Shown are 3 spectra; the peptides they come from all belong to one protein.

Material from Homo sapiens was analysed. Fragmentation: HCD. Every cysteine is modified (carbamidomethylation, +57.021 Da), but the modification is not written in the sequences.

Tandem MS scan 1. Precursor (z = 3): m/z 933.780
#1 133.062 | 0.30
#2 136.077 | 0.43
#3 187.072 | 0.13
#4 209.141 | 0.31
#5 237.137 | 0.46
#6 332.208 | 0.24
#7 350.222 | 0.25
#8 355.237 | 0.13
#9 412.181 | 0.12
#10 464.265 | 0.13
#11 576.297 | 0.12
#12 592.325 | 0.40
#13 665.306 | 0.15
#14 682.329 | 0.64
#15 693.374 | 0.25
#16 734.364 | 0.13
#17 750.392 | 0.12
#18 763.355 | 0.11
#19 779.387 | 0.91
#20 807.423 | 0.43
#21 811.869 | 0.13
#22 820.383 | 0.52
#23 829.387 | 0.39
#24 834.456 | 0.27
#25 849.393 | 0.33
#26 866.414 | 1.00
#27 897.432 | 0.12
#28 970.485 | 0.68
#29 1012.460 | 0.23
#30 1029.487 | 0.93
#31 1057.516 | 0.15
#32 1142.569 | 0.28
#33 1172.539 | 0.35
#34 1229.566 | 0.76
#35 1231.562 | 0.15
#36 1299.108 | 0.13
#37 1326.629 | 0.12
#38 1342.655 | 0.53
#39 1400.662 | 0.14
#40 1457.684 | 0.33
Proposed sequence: HVINQTGGYSDGLGGNSLYSPHNLNAN (99%)
Interpreted peaks: 133.062 = y(1); 136.077 = imm(Y); 187.072 = y(2)-NH3; 209.141 = a(2); 237.137 = b(2); 332.208 = b(3)-H2O; 350.222 = b(3); 464.265 = b(4); 576.297 = int. PHNLN; 592.325 = b(5); 665.306 = y(6)-NH3; 682.329 = y(6); 693.374 = b(6); 750.392 = b(7); 779.387 = y(7); 807.423 = b(8); 820.383 = b(17)-H2O++; 829.387 = b(17)++; 849.393 = y(8)-NH3; 866.414 = y(8); 970.485 = b(9); 1012.460 = y(9)-NH3; 1029.487 = y(9); 1057.516 = b(10); 1142.569 = y(10); 1172.539 = b(11); 1229.566 = b(12); 1326.629 = y(12)-NH3; 1342.655 = b(13); 1400.662 = y(13); 1457.684 = y(14)

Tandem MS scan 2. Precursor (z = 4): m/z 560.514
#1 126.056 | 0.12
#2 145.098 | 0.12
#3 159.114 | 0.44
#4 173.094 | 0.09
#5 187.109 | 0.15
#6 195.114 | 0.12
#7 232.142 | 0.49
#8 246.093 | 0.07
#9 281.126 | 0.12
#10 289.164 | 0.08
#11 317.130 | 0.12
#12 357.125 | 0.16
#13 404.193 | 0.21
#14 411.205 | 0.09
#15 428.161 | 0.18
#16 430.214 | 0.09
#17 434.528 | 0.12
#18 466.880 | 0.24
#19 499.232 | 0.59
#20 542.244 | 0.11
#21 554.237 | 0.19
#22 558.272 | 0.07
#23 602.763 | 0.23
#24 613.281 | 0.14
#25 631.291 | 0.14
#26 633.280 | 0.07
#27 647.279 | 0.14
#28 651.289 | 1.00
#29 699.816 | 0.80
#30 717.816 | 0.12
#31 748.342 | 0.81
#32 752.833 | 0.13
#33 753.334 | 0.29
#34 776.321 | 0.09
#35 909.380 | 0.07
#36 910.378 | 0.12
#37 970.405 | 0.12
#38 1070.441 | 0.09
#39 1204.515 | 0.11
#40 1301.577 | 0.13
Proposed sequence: SVQGGMALPPPPHGHEGADGDGR (99%)
Interpreted peaks: 159.114 = a(2); 187.109 = b(2); 195.114 = int. PP; 232.142 = y(2); 246.093 = int. GGM; 317.130 = int. GGMA; 404.193 = y(4); 411.205 = b(5)-H2O; 434.528 = y(13)+++; 466.880 = y(14)+++; 499.232 = y(15)+++; 542.244 = b(6)-H2O; 554.237 = y(11)++; 602.763 = y(12)++; 613.281 = b(7)-H2O; 631.291 = b(7); 647.279 = y(7); 651.289 = y(13)++; 699.816 = y(14)++; 748.342 = y(15)++; 776.321 = y(8); 970.405 = y(10); 1204.515 = y(12); 1301.577 = y(13)

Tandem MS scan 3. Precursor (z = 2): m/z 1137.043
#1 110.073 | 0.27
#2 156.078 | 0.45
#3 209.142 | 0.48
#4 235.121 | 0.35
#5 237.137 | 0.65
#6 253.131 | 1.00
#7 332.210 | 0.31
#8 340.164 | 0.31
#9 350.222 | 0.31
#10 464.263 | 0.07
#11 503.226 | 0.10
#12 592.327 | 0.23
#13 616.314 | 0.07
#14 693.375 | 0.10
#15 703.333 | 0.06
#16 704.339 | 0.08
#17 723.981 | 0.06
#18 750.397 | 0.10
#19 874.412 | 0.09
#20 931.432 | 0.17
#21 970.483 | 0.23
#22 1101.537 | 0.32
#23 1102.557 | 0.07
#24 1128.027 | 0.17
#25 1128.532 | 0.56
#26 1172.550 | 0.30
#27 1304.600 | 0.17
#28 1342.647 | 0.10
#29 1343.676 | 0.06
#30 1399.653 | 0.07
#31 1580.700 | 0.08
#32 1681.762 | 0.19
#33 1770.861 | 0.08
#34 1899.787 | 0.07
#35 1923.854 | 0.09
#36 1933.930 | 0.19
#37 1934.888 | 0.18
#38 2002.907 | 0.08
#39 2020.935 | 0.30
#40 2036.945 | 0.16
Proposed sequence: HVINQTGGYSDGLGGNSLYSPH (99%)
Interpreted peaks: 110.073 = imm(H); 156.078 = y(1); 209.142 = a(2); 235.121 = y(2)-H2O; 237.137 = b(2); 253.131 = y(2); 332.210 = b(3)-H2O; 340.164 = y(3); 350.222 = b(3); 464.263 = b(4); 503.226 = y(4); 592.327 = b(5); 616.314 = y(5); 693.375 = b(6); 750.397 = b(7); 874.412 = y(8); 931.432 = y(9); 970.483 = b(9); 1101.537 = y(11); 1128.027 = precursor-H2O++; 1128.532 = precursor-NH3++; 1172.550 = b(11); 1342.647 = b(13); 1399.653 = b(14); 1580.700 = y(16); 1681.762 = y(17); 1770.861 = b(18); 1923.854 = y(19); 1933.930 = b(19); 2020.935 = b(20); 2036.945 = y(20)

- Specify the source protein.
  Pre-B-cell leukemia transcription factor 3 (PBX3, P40426).

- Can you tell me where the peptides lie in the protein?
  SVQGGMALPPPPHGHEGADGDGR (20-42), HVINQTGGYSDGLGGNSLYSPH (380-401), HVINQTGGYSDGLGGNSLYSPHNLNAN (380-406).

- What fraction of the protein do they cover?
  In residues: 50 of 434, or 12%.